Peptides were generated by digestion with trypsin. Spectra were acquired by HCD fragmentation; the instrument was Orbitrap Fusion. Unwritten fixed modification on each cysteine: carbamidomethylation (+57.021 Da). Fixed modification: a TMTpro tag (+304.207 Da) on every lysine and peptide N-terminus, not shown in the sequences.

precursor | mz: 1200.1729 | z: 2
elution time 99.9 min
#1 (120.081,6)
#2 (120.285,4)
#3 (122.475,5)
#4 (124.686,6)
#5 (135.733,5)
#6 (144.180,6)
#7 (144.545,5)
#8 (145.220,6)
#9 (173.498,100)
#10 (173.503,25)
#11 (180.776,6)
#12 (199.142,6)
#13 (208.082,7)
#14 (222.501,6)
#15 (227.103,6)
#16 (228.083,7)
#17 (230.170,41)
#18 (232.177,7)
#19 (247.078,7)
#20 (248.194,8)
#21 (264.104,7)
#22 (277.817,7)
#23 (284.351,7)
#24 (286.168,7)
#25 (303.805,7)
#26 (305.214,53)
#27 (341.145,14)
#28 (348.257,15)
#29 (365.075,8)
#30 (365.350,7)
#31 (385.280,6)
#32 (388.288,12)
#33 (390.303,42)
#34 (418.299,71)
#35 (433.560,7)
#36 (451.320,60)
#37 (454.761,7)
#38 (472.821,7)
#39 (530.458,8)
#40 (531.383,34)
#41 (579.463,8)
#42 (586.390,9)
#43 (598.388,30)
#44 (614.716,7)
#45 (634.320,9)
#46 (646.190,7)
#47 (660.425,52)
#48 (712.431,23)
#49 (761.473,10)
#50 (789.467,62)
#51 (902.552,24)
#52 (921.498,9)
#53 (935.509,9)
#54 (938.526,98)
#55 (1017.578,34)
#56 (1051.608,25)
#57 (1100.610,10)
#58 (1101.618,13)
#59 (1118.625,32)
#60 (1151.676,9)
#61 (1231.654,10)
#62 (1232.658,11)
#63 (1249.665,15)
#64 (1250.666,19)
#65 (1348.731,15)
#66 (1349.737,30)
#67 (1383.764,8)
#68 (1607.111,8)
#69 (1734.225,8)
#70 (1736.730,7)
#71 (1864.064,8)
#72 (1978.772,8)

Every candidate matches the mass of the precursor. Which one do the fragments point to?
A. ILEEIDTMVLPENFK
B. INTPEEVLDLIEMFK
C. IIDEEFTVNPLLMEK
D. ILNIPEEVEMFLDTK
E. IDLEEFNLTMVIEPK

It is A, ILEEIDTMVLPENFK. In terms of matched b and y ions, the counts are 14 for A, 3 for B, 3 for C, 3 for D and 2 for E.

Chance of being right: 0.99
Peak identities: y1 (451.320), y2 (598.388), y3 (712.431), y5 (938.526), y6 (1051.608), b1 (418.299), b2 (531.383), b3 (660.425), b4 (789.467), b5 (902.552), b6 (1017.578), b7 (1118.625), b8 (1249.665), b9 (1348.731), y5-NH3 (921.498), b7-H2O (1100.610), b8-H2O (1231.654), a1 (390.303), a4 (761.473), PE internal (227.103), PEN internal (341.145), imm F (120.081), tag ion (305.214), b7-H2O M+1 (1101.618), b8-H2O M+1 (1232.658), b8 M+1 (1250.666)